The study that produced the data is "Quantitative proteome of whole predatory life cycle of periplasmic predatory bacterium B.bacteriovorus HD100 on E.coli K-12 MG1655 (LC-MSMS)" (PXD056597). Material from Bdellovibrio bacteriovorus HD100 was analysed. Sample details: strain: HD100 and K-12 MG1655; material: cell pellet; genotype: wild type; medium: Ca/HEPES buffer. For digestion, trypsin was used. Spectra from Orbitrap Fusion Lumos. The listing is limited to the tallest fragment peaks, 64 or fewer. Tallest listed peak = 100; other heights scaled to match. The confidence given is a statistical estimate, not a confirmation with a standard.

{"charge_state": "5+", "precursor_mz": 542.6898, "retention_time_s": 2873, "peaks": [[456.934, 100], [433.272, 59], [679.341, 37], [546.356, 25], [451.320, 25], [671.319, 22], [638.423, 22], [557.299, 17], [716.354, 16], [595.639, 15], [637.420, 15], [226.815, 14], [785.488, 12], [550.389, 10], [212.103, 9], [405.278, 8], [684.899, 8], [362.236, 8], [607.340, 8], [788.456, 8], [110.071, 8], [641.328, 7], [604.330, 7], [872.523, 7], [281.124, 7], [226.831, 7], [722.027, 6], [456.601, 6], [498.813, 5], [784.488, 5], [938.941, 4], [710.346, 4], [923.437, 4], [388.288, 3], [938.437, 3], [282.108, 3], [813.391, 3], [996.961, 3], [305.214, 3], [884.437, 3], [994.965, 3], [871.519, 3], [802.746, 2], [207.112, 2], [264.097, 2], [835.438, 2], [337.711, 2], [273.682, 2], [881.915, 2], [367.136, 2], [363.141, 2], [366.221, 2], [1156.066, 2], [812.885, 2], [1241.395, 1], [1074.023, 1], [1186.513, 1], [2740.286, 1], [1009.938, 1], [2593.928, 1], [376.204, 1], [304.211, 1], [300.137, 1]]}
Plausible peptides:
  [TMTpro]-GALQGGHDEGDSREELFK[TMTpro]R [99%]
Modifications: a TMTpro tag on the N-terminus and a TMTpro tag on K18; Elemental formula: C103[13C]14H187N31[15N]4O38; Precursor mass error: -0.0 ppm; Bond coverage: 10 of 18; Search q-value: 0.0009; Taxon: Bdellovibrio bacteriovorus; Neutral mass: 2708.413 Da
Peaks accounted for: 110.071 = Imm-H; 304.211 = y2(2+); 305.214 = whole tag; 362.236 = b1; 367.136 = int GGHD; 405.278 = a2; 433.272 = b2; 456.934 = y8(3+); 498.813 = y5(2+); 546.356 = b3; 557.299 = y11(3+); 595.639 = y12(3+); 641.328 = y13(3+); 671.319 = b11(2+); 679.341 = y15(3+); 684.899 = y8(2+); 722.027 = y16(3+); 788.456 = b6; 835.438 = y11(2+); 884.437 = y12-NH3(2+); 1074.023 = y16-NH3(2+)